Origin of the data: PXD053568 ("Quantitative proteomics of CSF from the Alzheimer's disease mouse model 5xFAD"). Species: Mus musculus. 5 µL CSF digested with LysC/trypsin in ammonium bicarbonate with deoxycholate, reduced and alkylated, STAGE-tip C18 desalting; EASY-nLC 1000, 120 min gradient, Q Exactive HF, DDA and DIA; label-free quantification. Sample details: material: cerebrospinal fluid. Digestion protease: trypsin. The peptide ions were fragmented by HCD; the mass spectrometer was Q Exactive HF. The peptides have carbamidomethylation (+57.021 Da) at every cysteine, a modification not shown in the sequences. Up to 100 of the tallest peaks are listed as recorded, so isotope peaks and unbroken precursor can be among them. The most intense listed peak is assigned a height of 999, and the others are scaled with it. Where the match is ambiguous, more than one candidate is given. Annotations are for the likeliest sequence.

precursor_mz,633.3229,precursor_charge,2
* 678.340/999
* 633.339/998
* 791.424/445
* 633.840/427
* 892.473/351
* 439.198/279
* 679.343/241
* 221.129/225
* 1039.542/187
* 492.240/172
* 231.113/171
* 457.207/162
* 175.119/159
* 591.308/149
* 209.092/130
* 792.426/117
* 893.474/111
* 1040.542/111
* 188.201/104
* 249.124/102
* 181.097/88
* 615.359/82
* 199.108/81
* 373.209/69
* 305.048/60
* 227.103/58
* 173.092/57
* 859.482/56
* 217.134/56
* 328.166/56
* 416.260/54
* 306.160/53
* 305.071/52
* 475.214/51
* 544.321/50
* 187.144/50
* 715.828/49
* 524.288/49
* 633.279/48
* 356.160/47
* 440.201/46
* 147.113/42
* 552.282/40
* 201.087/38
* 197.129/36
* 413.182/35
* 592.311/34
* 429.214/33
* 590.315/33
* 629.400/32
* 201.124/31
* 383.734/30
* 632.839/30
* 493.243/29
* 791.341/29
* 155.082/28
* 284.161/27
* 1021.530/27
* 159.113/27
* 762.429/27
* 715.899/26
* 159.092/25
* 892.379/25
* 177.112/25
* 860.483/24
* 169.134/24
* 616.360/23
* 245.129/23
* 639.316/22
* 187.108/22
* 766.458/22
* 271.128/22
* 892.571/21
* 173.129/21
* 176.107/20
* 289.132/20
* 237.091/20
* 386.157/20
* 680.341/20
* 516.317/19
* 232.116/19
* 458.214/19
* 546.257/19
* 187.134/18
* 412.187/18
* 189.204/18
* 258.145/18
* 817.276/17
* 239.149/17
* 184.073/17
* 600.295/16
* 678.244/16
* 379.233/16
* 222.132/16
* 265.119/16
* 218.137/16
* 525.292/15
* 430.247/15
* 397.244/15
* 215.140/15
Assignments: 159.092 imm(W), 159.113 int SV-CO, 173.129 int IS-CO, 175.119 y1, 187.108 int SV, 187.144 int TI-CO, 197.129 int TI-H2O, 199.108 a2, 201.124 int IS, 209.092 b2-H2O, 215.140 int TI, 217.134 int PF-CO, 218.137 int PF-CO 13C, 221.129 int FT-CO, 222.132 int FT-CO 13C, 227.103 b2, 231.113 int FT-H2O, 232.116 int FT-H2O 13C, 245.129 int PF, 249.124 int FT, 289.132 y2-NH3, 306.160 y2, 356.160 b3-H2O, 457.207 b4-H2O, 458.214 b4-H2O 13C, 492.240 y3, 493.243 y3 13C, 591.308 y4, 592.311 y4 13C, 678.340 y5, 679.343 y5 13C, 680.341 y5 13C2, 791.424 y6, 792.426 y6 13C, 892.473 y7, 893.474 y7 13C, 1021.530 y8-H2O, 1039.542 y8, 1040.542 y8 13C
Best hit: EPFTISVWMR (0.99)
Modifications: none
Chemical formula: C59H88N14O15S
Precursor error: +3.0 ppm
Share of listed intensity explained: 56%
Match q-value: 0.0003
Protein match: Calsyntenin-1 (Clstn1, Q9EPL2)
Taxon: Mus musculus